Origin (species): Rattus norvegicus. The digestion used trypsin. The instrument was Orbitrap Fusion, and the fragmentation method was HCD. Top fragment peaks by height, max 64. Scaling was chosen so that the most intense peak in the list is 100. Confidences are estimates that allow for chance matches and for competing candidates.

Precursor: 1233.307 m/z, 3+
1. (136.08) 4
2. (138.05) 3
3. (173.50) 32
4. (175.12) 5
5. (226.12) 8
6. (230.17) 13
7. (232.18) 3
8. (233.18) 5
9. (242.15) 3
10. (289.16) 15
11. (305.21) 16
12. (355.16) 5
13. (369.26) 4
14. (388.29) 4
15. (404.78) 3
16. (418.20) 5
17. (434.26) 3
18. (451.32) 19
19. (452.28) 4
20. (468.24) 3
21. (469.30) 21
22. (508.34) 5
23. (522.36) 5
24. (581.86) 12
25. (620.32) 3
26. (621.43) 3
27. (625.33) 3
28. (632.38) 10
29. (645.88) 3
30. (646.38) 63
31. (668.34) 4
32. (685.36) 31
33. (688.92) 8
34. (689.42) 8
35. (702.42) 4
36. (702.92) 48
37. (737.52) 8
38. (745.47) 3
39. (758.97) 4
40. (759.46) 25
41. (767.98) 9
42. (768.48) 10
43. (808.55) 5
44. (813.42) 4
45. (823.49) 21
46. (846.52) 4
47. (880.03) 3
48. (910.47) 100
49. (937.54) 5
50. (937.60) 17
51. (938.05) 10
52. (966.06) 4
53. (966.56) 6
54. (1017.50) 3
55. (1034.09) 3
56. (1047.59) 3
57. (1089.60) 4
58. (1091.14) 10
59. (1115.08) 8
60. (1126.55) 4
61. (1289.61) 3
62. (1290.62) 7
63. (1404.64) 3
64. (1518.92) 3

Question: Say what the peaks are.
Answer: 136.08 imm. Y; 175.12 y1; 226.12 internal-PQ; 242.15 internal-LQ; 289.16 y3; 305.21 whole tag; 355.16 internal-EPQ; 369.26 b1++; 404.78 b2++; 418.20 y4; 468.24 internal-PQEL; 469.30 b3++; 581.86 b5++; 646.38 b6++; 668.34 y7-NH3; 685.36 y7; 702.92 b7++; 737.52 b1; 759.46 b8++; 808.55 b2; 813.42 y8; 823.49 b9++; 880.03 b10++; 910.47 y9; 937.54 b11++; 937.60 b3; 938.05 b11++ iso1; 966.06 b12++; 966.56 b12++ iso1; 1047.59 b13++; 1089.60 b14-NH3++; 1126.55 y11; 1289.61 y12; 1404.64 y13

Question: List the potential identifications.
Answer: [+304.2071]-K[+304.2071]AEPQELLQLDGYTVDYTDPQPGLEGGR, confident, 99%

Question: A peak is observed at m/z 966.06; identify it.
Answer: It is b12++ at m/z 966.06: the first 12 residues (KAEPQELLQLDG), charge 2+.

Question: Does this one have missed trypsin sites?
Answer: Yes; the enzyme missed 1, after K1.